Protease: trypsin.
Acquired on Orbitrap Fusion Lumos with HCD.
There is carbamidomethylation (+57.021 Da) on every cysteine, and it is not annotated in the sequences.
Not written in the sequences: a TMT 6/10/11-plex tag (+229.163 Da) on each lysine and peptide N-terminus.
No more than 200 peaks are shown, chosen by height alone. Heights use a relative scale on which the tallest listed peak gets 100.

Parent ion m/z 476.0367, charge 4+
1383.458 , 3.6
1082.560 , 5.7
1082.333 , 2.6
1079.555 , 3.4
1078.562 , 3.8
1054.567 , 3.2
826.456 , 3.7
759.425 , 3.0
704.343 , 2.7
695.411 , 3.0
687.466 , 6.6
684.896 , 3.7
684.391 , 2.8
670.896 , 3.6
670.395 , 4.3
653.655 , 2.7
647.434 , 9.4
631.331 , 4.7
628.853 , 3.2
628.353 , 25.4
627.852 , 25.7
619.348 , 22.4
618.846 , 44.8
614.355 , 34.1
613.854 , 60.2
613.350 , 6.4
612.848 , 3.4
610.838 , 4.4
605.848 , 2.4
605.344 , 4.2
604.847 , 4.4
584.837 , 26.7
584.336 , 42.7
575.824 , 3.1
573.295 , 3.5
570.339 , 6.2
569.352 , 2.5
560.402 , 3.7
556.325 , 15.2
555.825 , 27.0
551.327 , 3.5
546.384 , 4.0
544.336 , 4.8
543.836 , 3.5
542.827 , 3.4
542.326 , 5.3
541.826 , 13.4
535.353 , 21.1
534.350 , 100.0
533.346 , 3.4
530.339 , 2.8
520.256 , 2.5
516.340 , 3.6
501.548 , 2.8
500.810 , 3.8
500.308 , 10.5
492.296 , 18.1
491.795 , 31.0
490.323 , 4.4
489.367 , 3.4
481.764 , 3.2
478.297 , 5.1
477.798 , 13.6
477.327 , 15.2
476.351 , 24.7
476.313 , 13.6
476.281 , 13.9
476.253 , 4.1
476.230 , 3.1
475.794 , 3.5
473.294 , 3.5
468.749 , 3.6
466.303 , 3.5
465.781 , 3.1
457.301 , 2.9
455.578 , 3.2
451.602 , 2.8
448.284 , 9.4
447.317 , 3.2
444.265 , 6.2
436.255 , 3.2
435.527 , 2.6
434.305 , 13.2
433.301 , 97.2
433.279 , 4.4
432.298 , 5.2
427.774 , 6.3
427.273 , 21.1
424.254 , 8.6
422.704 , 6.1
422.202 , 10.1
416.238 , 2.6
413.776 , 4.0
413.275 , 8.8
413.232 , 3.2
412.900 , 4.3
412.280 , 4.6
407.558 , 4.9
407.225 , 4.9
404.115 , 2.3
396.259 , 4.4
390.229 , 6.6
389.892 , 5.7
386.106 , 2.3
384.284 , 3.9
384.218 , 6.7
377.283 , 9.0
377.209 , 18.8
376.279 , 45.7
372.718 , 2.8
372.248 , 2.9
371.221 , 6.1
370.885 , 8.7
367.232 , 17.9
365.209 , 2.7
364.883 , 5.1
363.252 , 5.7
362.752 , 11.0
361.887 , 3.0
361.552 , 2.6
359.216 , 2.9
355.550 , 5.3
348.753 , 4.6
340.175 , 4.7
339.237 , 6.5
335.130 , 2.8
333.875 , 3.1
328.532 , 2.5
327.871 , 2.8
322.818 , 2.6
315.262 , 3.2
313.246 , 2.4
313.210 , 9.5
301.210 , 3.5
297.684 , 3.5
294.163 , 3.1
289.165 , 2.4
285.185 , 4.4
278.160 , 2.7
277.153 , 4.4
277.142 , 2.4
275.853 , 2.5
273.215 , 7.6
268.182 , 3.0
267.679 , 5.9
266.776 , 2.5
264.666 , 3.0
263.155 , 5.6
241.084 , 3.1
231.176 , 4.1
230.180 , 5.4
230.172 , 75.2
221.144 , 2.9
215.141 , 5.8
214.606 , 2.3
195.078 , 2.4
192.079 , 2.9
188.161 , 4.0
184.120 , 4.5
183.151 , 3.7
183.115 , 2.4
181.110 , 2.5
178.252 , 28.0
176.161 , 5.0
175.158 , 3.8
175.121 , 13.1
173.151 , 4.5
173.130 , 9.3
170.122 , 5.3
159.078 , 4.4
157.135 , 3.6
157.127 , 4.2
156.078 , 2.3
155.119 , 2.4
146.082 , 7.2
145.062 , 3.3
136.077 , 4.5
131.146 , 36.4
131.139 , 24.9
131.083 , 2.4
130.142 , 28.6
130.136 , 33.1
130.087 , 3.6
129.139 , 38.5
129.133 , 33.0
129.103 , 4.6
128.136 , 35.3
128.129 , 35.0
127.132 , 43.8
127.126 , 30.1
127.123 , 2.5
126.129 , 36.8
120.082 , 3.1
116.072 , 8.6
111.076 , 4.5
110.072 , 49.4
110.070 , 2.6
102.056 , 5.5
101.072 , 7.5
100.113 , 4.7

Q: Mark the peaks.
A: 376.279: y1 +K, 433.301: y2 +G, 534.350: y3 +T, 267.679: y3 2+, 647.434: y4 +I, 367.232: b1 +H, 184.120: b1 2+, 362.752: b2 2+ +K, 427.273: b3 2+ +E, 285.185: b3 3+, 491.795: b4 2+ +E, 555.825: b5 2+ +Q, 370.885: b5 3+, 584.336: b6 2+ +G, 389.892: b6 3+, 627.852: b7 2+ +S, 684.391: b8 2+ +I, 516.340: y3-H2O, 575.824: b6-NH3 2+, 618.846: b7-H2O 2+, 339.237: a1, 131.083: int(TG-CO), 145.062: int(GS), 159.078: int(TG), 215.141: int(IT), 101.072: Imm-Q, 102.056: Imm-E, 110.072: Imm-H, 230.172: whole tag, 126.129: reporter ion, 127.123: reporter ion, 127.126: reporter ion, 127.132: reporter ion, 128.129: reporter ion, 128.136: reporter ion, 129.133: reporter ion, 129.139: reporter ion, 130.136: reporter ion, 130.142: reporter ion, 131.139: reporter ion, 131.146: reporter ion, 111.076: Imm-H isotope, 231.176: whole tag isotope, 268.182: y3 2+ isotope, 363.252: b2 2+ isotope, 371.221: b5 3+ isotope, 377.283: y1 isotope, 390.229: b6 3+ isotope, 427.774: b3 2+ isotope, 434.305: y2 isotope, 492.296: b4 2+ isotope, 535.353: y3 isotope, 556.325: b5 2+ isotope, 584.837: b6 2+ isotope, 619.348: b7-H2O 2+ isotope, 628.353: b7 2+ isotope, 628.853: b7 2+ 2nd isotope, 684.896: b8 2+ isotope

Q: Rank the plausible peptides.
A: HKEEQGSITGK [high, 99%]

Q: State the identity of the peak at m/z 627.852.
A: The annotation at m/z 627.852 is b7 2+, which stands for the first 7 residues (HKEEQGS), charge 2+.

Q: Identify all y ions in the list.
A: y1, y2, y3 and y4.